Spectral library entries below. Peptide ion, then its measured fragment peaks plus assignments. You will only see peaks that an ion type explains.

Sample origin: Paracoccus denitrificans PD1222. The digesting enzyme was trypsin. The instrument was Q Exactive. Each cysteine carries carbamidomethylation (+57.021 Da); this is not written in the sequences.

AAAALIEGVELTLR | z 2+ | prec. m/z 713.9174
	102.056/37 [imm E]
	115.087/143 [a2]
	143.082/332 [b2]
	157.134/103 [int AL-28]
	175.119/356 [y1]
	185.129/131 [int AL]
	187.144/52 [int LT-28]
	197.129/40 [int LT-18]
	199.180/116 [int LI-28]
	214.119/873 [b3]
	215.140/36 [int LT]
	227.176/51 [int LI]
	243.134/44 [int IE]
	256.165/202 [int AAL]
	257.161/198 [a4]
	285.156/772 [b4]
	288.204/87 [y2]
	298.211/44 [int ALI]
	327.203/378 [int AAAL]
	370.246/324 [a5]
	389.252/114 [y3]
	398.240/590 [b5]
	483.332/34 [a6]
	502.336/130 [y4]
	511.326/103 [b6]
	631.380/168 [y5]
	730.445/103 [y6]
	787.467/807 [y7]
	898.497/100 [y8-18]
	916.510/1000 [y8]
	1029.596/918 [y9]
	1142.684/408 [y10]
	1213.715/82 [y11]
Probability correct: 99%